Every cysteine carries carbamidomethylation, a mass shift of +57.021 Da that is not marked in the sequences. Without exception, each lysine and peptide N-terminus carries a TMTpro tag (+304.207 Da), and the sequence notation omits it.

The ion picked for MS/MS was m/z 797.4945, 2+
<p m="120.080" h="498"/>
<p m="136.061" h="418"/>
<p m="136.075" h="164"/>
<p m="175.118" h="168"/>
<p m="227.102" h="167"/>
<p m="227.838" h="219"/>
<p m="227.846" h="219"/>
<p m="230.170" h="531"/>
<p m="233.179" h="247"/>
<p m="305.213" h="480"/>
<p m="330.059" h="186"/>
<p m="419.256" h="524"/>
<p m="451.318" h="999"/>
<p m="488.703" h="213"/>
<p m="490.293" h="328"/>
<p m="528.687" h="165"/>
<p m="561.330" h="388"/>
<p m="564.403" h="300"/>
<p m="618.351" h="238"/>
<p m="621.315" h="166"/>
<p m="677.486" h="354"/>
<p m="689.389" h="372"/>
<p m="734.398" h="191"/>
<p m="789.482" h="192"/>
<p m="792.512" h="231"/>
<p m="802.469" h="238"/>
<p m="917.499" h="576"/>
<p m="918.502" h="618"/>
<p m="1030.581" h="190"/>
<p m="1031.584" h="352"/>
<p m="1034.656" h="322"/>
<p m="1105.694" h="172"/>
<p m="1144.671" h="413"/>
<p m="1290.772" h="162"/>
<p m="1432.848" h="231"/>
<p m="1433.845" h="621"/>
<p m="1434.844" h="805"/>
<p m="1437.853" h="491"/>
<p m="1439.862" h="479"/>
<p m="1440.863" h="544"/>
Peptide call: NAAGALDLLK (very high, 99%)
Calculated monoisotopic mass: 1592.9747 Da
Error: -0.2 ppm
Intensity explained: 41%
Backbone bonds with an ion: 9 of 9
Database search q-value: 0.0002
From protein: Transcription elongation factor A protein 1 (TCEA1, P23193)
Measured neutral mass: 1592.974 Da
Order not fixed by the main ion series: none
What each peak is:
<p m="120.080" h="498"/> "?"
<p m="136.061" h="418"/> "?"
<p m="136.075" h="164"/> "?"
<p m="175.118" h="168"/> "?"
<p m="227.102" h="167"/> "?"
<p m="227.838" h="219"/> "?"
<p m="227.846" h="219"/> "?"
<p m="230.170" h="531"/> "?"
<p m="233.179" h="247"/> "?"
<p m="305.213" h="480"/> "tag ion"
<p m="330.059" h="186"/> "?"
<p m="419.256" h="524"/> "b1"
<p m="451.318" h="999"/> "y1"
<p m="488.703" h="213"/> "?"
<p m="490.293" h="328"/> "b2"
<p m="528.687" h="165"/> "?"
<p m="561.330" h="388"/> "b3"
<p m="564.403" h="300"/> "y2"
<p m="618.351" h="238"/> "b4"
<p m="621.315" h="166"/> "?"
<p m="677.486" h="354"/> "y3"
<p m="689.389" h="372"/> "b5"
<p m="734.398" h="191"/> "?"
<p m="789.482" h="192"/> "?"
<p m="792.512" h="231"/> "y4"
<p m="802.469" h="238"/> "b6"
<p m="917.499" h="576"/> "b7"
<p m="918.502" h="618"/> "b7 iso1"
<p m="1030.581" h="190"/> "b8"
<p m="1031.584" h="352"/> "?"
<p m="1034.656" h="322"/> "?"
<p m="1105.694" h="172"/> "?"
<p m="1144.671" h="413"/> "?"
<p m="1290.772" h="162"/> "?"
<p m="1432.848" h="231"/> "?"
<p m="1433.845" h="621"/> "?"
<p m="1434.844" h="805"/> "?"
<p m="1437.853" h="491"/> "?"
<p m="1439.862" h="479"/> "?"
<p m="1440.863" h="544"/> "?"

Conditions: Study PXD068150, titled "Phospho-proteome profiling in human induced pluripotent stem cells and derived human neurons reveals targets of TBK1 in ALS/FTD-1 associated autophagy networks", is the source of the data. Species: Homo sapiens. Recorded for this sample: method: TMTpro 18-plex, Orbitrap HCD MS2. Peptides were produced with trypsin as the protease. The data were collected using HCD fragmentation.